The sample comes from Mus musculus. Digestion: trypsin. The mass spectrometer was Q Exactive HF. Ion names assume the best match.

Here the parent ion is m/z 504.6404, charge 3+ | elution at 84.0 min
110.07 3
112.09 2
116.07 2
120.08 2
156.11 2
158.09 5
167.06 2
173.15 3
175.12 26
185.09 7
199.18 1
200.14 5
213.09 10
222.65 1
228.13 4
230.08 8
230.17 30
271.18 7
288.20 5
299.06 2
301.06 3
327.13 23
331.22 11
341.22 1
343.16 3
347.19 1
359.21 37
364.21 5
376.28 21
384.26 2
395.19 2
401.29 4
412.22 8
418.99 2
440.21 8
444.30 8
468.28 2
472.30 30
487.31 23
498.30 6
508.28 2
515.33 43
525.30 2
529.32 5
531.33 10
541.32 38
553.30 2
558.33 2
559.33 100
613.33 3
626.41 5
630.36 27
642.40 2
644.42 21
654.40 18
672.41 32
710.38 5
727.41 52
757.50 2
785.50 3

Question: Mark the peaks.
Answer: y_1 = 175.12, y_2 = 288.20, y_3 = 401.29, y_4 = 515.33, y_5 = 630.36, y_6 = 727.41, y_6++ = 364.21, b_1 = 359.21, b_2 = 472.30, b_3 = 559.33, b_4 = 672.41, b_5 = 785.50, y_1-NH3 = 158.09, y_2-NH3 = 271.18, y_3-NH3 = 384.26, y_4-NH3 = 498.30, y_5-NH3 = 613.33, y_6-NH3 = 710.38, b_3-H2O = 541.32, b_4-H2O = 654.40, a_1 = 331.22, a_2 = 444.30, a_3 = 531.33, a_4 = 644.42, a_5 = 757.50, internal PD-CO = 185.09, internal NL-CO = 200.14, internal PD = 213.09, internal NL = 228.13, internal DN = 230.08, internal PDN = 327.13, internal NLL = 341.22, internal DNL = 343.16, internal LPDN = 440.21, internal PDNLL = 553.30, immonium R-NH3 = 112.09, intact tag = 230.17

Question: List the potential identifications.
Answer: [TMT6plex]-EISLLPDNLLR, probability 99%

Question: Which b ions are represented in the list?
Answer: b1, b2, b3, b4 and b5.

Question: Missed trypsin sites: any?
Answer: Zero missed sites.

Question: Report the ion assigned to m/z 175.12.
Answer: You are looking at y_1 at m/z 175.12, which corresponds to the last residue (R), charge 1+.

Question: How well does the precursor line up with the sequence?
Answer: The theoretical value, m/z 504.6380, yields a relative error of +4.7 ppm.